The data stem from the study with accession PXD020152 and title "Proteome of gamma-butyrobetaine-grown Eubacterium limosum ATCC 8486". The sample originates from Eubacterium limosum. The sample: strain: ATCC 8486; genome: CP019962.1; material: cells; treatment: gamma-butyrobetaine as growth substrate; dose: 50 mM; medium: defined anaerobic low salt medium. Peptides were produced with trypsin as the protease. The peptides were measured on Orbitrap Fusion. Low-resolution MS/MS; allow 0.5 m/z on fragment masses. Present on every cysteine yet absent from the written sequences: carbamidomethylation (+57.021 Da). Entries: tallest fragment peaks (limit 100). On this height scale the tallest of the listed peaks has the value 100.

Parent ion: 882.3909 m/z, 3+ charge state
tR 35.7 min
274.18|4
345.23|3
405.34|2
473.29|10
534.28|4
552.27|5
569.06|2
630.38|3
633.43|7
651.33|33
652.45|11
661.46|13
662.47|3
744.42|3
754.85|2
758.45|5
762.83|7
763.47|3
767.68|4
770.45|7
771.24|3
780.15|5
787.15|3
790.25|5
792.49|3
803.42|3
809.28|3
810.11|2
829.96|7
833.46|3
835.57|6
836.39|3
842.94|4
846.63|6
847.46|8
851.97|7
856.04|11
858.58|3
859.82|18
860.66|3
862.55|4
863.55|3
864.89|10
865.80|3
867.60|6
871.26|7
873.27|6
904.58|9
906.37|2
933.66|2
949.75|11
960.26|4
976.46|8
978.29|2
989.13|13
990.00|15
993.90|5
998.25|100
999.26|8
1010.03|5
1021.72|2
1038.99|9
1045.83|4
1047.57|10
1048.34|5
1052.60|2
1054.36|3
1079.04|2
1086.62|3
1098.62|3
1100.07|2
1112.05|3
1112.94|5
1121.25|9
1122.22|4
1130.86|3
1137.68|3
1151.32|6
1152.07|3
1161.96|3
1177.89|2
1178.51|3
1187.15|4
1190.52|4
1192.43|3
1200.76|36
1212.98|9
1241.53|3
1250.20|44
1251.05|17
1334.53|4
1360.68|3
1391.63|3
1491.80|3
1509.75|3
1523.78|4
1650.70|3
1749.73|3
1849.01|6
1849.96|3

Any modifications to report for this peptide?
No.

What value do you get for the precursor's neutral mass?
Result 2644.151 Da; calc: (m/z − 1.00728) × 3.

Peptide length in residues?
The peptide is 24 residues long.

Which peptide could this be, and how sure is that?
SGEMFVPEVMESADTMNEGMQVVK
ID confidence: firm, 99%

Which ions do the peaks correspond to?
b3 = 274.18, y3 = 345.23, b4 = 405.34, y4 = 473.29, b5-H2O = 534.28, b5 = 552.27, b6 = 651.33, b6 13C = 652.45, y6 = 661.46, y15^2+ = 835.57, y8 = 904.58, y17^2+ = 949.75, b9 = 976.46, y18-H2O^2+ = 989.13, y18^2+ = 998.25, y19^2+ = 1047.57, y20^2+ = 1121.25, b22^2+ = 1200.76, b23^2+ = 1250.20, y13-H2O = 1391.63, b14 = 1509.75

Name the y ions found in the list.
y3, y4, y6, y8, y15, y17, y18, y19 and y20.

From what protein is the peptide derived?
Methyltransferase (B2M23_16855, A0AAC9QX04), residues 54 to 77 (not unique: other genes encoding it, 3).

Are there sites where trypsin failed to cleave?
The peptide contains none.